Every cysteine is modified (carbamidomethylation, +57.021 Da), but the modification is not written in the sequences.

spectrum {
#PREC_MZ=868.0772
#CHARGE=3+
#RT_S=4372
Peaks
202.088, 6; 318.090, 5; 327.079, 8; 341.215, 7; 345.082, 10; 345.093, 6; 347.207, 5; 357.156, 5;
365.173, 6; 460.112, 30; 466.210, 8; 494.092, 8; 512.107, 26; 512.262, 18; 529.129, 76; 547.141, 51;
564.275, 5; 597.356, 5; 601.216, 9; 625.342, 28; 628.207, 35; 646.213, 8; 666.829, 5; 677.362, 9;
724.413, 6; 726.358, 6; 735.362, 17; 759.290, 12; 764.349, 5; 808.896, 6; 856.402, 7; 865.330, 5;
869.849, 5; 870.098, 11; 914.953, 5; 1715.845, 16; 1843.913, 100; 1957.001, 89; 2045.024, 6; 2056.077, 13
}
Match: CSN(-nh3)DSVLGAVFHPMEANLIVTCGK - 0.40
Observed mass: 2601.210 Da
Peak annotations:
b(3)-H2O+	327.079
int NLI	341.215
b(3)+	345.082
b(4)+	460.112
b(5)-H2O+	529.129
b(5)+	547.141
y(5)+	564.275
b(6)-H2O+	628.207
b(6)+	646.213
y(12)++	666.829
y(6)+	677.362
y(13)-H2O++	726.358
y(13)++	735.362
b(7)+	759.290
y(14)++	808.896
y(15)+	1715.845
y(17)+	1843.913
y(18)+	1957.001
y(19)+	2056.077

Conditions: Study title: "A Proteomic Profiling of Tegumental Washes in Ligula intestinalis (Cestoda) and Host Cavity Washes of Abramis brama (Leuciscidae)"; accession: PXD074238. Sample conditions: extract: PBS wash with protease inhibitors. Digestion enzyme: trypsin. Mass spectrometer used: timsTOF Pro.